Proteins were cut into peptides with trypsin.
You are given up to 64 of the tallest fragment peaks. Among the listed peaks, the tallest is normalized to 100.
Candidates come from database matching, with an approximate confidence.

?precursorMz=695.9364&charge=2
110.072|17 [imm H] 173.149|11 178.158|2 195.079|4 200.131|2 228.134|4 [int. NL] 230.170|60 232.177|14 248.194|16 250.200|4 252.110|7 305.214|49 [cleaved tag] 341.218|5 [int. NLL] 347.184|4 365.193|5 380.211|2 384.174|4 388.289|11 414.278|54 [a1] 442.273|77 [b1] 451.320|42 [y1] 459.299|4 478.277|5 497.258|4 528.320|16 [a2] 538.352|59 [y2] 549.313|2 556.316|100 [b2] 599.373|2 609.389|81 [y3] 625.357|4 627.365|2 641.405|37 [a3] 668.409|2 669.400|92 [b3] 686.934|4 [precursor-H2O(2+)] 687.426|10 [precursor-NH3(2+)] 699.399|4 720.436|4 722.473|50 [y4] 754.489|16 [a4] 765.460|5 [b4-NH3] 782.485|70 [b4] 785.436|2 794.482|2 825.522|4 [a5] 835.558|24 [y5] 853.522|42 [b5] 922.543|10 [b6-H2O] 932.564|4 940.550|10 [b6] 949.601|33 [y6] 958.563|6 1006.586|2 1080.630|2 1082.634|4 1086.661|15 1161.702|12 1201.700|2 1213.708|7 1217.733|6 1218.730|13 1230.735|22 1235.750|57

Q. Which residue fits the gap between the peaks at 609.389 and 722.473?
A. The two peaks differ by 113.084; this matches leucine or isoleucine (L/I), residue mass 113.084.

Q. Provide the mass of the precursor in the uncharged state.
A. Neutral mass: 1389.858 Da; formula: (m/z − 1.00728) × 2.

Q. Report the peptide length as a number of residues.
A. Number of residues: 7.

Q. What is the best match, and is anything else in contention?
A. [TMTpro]-HNLLASK[TMTpro]
Confidence in the match: 0.99

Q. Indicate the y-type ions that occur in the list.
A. y1, y2, y3, y4, y5 and y6.

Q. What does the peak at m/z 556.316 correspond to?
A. The ion at m/z 556.316 is b2, corresponding to the first 2 residues (HN), charge 1+.

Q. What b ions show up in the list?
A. b1, b2, b3, b4, b5 and b6.